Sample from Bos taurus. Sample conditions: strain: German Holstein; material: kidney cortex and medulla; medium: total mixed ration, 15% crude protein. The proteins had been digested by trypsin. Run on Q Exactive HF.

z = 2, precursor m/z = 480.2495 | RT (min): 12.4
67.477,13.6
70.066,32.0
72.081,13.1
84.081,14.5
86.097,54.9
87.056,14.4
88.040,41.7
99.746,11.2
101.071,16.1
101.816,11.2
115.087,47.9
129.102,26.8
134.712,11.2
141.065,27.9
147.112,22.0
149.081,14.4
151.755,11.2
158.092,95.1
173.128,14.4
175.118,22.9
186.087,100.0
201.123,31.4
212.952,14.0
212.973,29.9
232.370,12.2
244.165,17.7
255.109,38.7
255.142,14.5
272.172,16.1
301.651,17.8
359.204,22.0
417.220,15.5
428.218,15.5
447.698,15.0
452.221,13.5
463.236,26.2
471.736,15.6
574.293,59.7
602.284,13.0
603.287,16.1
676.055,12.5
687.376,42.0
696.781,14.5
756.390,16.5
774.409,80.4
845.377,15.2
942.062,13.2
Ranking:
- NASLSQSPR (confidence 99%)
Modifications: none
Molecular formula: C38H66N14O15
Intensity explained: 55%
Cleavages seen: 6 of 8
Measured neutral mass: 958.484 Da
Peak assignments: 70.066 is immonium P, 86.097 is immonium L/I, 87.056 is a1+, 101.071 is immonium Q, 158.092 is a2+, 173.128 is int SL-CO, 175.118 is y1+, 186.087 is b2+, 201.123 is int SL, 255.109 is b3-H2O+, 255.142 is y2-NH3+, 272.172 is y2+, 359.204 is y3+, 471.736 is parent-NH3++, 574.293 is y5+, 687.376 is y6+, 774.409 is y7+